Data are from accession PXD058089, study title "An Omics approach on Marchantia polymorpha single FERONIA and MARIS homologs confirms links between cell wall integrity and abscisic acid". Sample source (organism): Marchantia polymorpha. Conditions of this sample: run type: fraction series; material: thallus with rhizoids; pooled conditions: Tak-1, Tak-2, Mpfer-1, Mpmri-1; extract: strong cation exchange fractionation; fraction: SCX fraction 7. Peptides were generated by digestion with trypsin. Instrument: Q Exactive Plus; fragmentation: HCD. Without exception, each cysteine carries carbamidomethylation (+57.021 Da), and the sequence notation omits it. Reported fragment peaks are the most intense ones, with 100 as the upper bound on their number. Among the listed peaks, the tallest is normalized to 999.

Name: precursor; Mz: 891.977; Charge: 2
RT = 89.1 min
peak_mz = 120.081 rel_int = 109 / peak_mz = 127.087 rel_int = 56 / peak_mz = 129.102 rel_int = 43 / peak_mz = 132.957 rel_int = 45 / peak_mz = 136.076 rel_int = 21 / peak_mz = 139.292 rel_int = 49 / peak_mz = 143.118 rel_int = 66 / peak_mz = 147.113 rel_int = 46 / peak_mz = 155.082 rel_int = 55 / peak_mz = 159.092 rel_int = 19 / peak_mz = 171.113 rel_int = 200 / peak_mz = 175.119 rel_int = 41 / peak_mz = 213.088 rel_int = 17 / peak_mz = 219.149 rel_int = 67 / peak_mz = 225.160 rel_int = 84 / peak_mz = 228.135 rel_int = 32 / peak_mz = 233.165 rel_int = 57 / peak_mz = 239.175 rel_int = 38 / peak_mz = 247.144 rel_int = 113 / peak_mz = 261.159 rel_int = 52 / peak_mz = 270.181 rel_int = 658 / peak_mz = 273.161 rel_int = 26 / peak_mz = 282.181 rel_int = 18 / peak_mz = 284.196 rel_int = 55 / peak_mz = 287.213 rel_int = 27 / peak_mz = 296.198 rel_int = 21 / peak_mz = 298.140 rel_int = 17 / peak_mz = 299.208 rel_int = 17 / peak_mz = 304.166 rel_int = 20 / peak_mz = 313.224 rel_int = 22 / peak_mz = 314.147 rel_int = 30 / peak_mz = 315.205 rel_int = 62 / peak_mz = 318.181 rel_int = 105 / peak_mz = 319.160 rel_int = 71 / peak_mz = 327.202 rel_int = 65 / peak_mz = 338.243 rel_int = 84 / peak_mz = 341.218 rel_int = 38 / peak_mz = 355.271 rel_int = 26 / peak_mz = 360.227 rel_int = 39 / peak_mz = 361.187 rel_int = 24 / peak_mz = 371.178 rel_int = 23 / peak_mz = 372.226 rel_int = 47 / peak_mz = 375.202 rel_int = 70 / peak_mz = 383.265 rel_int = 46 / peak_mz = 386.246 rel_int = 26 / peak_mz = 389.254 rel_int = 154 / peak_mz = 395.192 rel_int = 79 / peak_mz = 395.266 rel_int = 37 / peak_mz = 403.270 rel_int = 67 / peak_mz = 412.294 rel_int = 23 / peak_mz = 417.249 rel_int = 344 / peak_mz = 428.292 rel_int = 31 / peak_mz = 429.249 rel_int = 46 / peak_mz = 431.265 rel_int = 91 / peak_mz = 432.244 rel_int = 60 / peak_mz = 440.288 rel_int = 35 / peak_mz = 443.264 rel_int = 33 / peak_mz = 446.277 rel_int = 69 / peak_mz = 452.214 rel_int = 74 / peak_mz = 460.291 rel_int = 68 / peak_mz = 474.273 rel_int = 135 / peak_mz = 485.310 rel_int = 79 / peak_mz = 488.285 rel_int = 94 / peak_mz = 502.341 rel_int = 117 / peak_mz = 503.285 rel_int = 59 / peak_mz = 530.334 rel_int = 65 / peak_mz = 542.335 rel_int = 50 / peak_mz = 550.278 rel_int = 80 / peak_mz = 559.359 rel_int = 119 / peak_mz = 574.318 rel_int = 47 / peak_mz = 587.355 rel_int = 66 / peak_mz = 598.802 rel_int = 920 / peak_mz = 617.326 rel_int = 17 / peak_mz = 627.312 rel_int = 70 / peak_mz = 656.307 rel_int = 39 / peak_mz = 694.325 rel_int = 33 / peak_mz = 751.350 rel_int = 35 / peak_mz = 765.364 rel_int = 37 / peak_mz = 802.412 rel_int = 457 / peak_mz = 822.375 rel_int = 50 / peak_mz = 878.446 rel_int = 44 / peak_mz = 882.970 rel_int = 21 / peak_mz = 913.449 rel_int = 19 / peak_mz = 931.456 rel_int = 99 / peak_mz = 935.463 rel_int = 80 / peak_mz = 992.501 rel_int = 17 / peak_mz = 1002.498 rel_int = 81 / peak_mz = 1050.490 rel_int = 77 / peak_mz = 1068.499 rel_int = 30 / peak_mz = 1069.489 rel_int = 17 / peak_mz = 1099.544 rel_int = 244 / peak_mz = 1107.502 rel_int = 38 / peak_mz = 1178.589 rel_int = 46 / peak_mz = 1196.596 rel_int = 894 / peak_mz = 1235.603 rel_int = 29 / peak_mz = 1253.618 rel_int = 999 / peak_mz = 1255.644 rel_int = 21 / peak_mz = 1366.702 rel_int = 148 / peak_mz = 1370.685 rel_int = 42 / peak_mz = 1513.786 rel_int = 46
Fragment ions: 120.081 Imm-F; 127.087 internal GP-CO; 129.102 y1-H2O; 143.118 a2; 147.113 y1; 155.082 internal GP; 171.113 b2; 219.149 internal VF-CO; 233.165 internal FL-CO; 247.144 internal VF; 261.159 internal FL; 270.181 b3; 298.140 internal PAE; 318.181 internal FLG; 319.160 y3; 360.227 internal IVF; 371.178 internal PMAA; 389.254 a4; 395.192 internal PPAE; 417.249 b4; 432.244 y4; 502.341 a5; 503.285 y5; 530.334 b5; 550.278 y11++; 559.359 a6; 574.318 y6; 587.355 b6; 598.802 y12++; 627.312 y13++; 802.412 y8; 882.970 p-H2O++; 913.449 y9-H2O; 931.456 y9; 1002.498 y10; 1099.544 y11; 1178.589 y12-H2O; 1196.596 y12; 1235.603 y13-H2O; 1253.618 y13; 1366.702 y14
Match: GIVFLGPPAEPMAALGDK (0.99)
Molecular formula: C82H131N19O23S
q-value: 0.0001
Protein: Uncharacterized protein (AXG93_399s1250, A0A176WL04)
Taxon: Marchantia polymorpha
Precursor neutral mass: 1781.939 Da